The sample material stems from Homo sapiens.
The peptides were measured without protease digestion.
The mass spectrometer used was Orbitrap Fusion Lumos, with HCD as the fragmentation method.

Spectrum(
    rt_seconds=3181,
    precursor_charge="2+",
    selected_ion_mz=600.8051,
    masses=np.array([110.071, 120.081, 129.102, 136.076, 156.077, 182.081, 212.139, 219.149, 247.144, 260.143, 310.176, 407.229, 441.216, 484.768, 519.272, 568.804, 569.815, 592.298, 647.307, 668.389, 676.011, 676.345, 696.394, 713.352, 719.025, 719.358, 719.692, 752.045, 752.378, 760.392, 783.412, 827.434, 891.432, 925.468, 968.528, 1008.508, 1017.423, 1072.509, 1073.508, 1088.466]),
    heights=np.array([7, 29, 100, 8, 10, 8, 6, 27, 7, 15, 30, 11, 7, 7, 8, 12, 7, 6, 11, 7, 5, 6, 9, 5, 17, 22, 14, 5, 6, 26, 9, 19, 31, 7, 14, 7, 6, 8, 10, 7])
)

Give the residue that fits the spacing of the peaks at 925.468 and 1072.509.
The peaks are 147.041 apart, matching methionine (M) with oxidation with residue mass 147.035.

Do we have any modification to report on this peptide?
Yes. Modification entry: oxidation on M2.

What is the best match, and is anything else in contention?
1. KM[Oxidation]LEEIMKY (prob. 99%)

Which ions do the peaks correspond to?
136.076: imm Y
182.081: y1+
212.139: b2-CH4SO+
310.176: y2+
441.216: y3+
568.804: p-CH4SO++
647.307: b5+
696.394: b6-CH4SO+
760.392: b6+
827.434: b7-CH4SO+
891.432: b7+
925.468: y7+
1008.508: y8-CH4SO+
1072.509: y8+
1073.508: y8+ isotope

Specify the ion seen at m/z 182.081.
The peak at m/z 182.081 belongs to y1+, i.e. the last residue (Y), charge 1+.